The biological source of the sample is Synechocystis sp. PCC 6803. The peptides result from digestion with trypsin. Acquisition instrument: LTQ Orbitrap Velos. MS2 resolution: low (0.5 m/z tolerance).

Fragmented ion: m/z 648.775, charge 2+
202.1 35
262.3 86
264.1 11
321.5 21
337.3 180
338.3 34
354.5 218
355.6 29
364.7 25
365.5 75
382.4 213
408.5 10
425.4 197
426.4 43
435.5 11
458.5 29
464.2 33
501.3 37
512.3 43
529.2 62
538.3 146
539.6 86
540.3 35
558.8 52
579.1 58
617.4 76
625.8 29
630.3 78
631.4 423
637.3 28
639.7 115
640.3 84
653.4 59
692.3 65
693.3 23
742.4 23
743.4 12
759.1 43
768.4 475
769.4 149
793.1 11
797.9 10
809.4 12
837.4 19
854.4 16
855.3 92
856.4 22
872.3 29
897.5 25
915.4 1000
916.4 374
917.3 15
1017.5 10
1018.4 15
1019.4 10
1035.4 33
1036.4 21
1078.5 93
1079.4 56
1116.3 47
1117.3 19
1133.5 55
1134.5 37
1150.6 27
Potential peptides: {"W(diox)YFDDLYDK": "90%"}
Bonds covered: 8 of 8; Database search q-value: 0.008; Source protein: NAD(P)H-quinone oxidoreductase chain 5 (ndhF, Q55429); Location: 605-613; Observed mass: 1295.535 Da
Assigned peaks:
m/z 262.3: y2
m/z 425.4: y3
m/z 426.4: y3+i
m/z 501.3: a3
m/z 529.2: b3
m/z 538.3: y4
m/z 639.7: precursor-H2O²⁺
m/z 653.4: y5
m/z 768.4: y6
m/z 769.4: y6+i
m/z 854.4: b6-H2O
m/z 855.3: b6-NH3
m/z 856.4: b6-NH3+i
m/z 872.3: b6
m/z 897.5: y7-H2O
m/z 915.4: y7
m/z 916.4: y7+i
m/z 1035.4: b7
m/z 1036.4: b7+i
m/z 1078.5: y8
m/z 1079.4: y8+i
m/z 1133.5: b8-NH3
m/z 1134.5: b8-NH3+i
m/z 1150.6: b8